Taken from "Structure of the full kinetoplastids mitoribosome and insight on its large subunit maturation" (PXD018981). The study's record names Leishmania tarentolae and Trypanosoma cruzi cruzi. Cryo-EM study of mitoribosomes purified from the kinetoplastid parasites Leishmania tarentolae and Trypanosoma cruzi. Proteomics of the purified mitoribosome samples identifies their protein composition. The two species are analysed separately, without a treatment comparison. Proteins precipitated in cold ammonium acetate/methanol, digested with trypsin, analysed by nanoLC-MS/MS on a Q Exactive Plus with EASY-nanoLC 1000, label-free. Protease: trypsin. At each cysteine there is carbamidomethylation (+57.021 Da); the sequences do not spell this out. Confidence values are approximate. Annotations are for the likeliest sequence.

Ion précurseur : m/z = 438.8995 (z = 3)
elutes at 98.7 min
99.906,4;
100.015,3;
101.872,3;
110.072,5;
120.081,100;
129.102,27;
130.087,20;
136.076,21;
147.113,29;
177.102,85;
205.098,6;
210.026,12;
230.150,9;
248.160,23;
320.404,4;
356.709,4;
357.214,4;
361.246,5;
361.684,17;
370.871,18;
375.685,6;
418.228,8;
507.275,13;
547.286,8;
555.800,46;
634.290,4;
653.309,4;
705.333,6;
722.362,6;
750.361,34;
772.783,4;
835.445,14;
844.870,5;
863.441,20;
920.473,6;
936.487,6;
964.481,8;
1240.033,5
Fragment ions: 147.113 -> y(1) +K; 248.160 -> y(2) +T; 361.246 -> y(3) +L; 507.275 -> y(8)++; 555.800 -> y(9)++ +P; 370.871 -> y(9)+++; 205.098 -> b(2) +GF; 129.102 -> y(1)-H2O; 130.087 -> y(1)-NH3; 230.150 -> y(2)-H2O; 547.286 -> y(9)-NH3++; 177.102 -> a(2); 750.361 -> int(PFRDAY); 120.081 -> imm(F); 136.076 -> imm(Y)
Hits:
1) GFPFRDAYLTK | 99%
PTMs: none | Elemental formula: C63H91N15O16 | Calculated mass: 1313.6768 Da | Explained intensity: 74% | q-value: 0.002 | Residues the ladder does not order: G1-F2, F4-Y8